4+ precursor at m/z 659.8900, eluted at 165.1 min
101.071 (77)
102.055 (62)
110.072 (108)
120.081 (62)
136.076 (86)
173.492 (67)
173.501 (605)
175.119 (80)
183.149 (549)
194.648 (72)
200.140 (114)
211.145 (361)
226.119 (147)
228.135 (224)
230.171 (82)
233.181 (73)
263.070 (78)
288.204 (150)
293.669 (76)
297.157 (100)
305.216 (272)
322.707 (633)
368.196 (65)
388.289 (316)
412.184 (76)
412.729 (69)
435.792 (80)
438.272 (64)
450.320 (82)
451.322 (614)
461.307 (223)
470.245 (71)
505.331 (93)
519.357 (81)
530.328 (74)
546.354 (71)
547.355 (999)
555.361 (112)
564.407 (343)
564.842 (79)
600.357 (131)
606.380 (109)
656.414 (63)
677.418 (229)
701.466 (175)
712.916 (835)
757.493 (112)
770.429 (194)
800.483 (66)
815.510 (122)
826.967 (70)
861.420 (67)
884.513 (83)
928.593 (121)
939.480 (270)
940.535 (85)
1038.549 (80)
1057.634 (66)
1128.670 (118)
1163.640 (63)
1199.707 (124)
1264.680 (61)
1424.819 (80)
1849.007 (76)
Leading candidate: NK[TMTpro]PIINIDPQAAELNHLK[TMTpro], secure, 99%
Precursor mass error: +0.1 ppm
Share of listed intensity explained: 67%
Backbone bonds with an ion: 15 of 17
Species: Mus musculus
Precursor neutral mass: 2635.531 Da
Order taken from the database: N1-K2, P9-Q10
Fragment ions:
imm. Q: 101.071
imm. E: 102.055
imm. H: 110.072
int PI-28: 183.149
int IN-28: 200.140
int PI: 211.145
int PQ: 226.119
int IN: 228.135
int PQA: 297.157
cleaved tag: 305.216
b3^2+: 322.707
int PQAA: 368.196
int DPQA: 412.184
b5^2+: 435.792
int PIIN: 438.272
y1: 451.322
a2: 519.357
b2-17: 530.328
b2: 547.355
y2: 564.407
y7^2+: 564.842
y8^2+: 600.357
y3: 701.466
y10^2+: 712.916
b4: 757.493
y11^2+: 770.429
y4: 815.510
y12^2+: 826.967
y5: 928.593
y14^2+: 940.535
y6: 1057.634
y7: 1128.670
y8: 1199.707
y10: 1424.819

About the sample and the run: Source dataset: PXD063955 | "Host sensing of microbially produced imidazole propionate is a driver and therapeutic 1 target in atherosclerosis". Sample source (organism): Mus musculus. The sample was digested using trypsin. Note that the data were acquired on Orbitrap Fusion with HCD fragmentation.